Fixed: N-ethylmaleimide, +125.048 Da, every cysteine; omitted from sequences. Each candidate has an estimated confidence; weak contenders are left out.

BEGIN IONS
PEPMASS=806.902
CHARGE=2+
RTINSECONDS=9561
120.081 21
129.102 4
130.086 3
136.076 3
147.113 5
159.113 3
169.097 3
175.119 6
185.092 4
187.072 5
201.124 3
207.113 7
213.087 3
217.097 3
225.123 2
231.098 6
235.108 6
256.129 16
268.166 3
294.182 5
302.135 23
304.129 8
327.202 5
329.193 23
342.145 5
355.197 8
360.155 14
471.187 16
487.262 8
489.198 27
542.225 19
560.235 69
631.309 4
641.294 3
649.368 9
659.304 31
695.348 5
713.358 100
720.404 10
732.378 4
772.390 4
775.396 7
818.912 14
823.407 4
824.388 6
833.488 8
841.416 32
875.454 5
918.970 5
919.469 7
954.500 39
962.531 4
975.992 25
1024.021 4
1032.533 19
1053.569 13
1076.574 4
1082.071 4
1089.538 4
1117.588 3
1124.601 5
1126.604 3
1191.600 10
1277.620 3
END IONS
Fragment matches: 175.119 y1, 329.193 y3, 487.262 y5, 713.358 y7, 841.416 y8, 954.500 y9, 1053.569 y10, 1124.601 y11, 360.155 b3, 489.198 b4, 560.235 b5, 659.304 b6, 772.390 b7, 695.348 y7-H2O, 823.407 y8-H2O, 824.388 y8-NH3, 342.145 b3-H2O, 471.187 b4-H2O, 542.225 b5-H2O, 641.294 b6-H2O, 631.309 a6, 187.072 int EG, 213.087 int TE-H2O, 231.098 int TE, 256.129 int GTP, 302.135 int TEA, 120.081 F immonium
Hits:
1) [-17.0265]-QFTEAVLQPEGTPGR, 0.99
Calculated monoisotopic mass: 1611.7893 Da | Cleavages seen: 9 of 14 | Observed mass: 1611.789 Da | Stretches of unproven order: Q1-T3, P9-E10, G11-T12, P13-G14

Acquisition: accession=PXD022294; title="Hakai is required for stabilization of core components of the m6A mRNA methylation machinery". Material from Drosophila melanogaster was analysed. Conditions of this sample: strain: S2R+; material: cells; genotype: control knockdown (lacZ dsRNA). Digestion enzyme: trypsin. The peptide ions were fragmented by HCD; the mass spectrometer was Q Exactive Plus.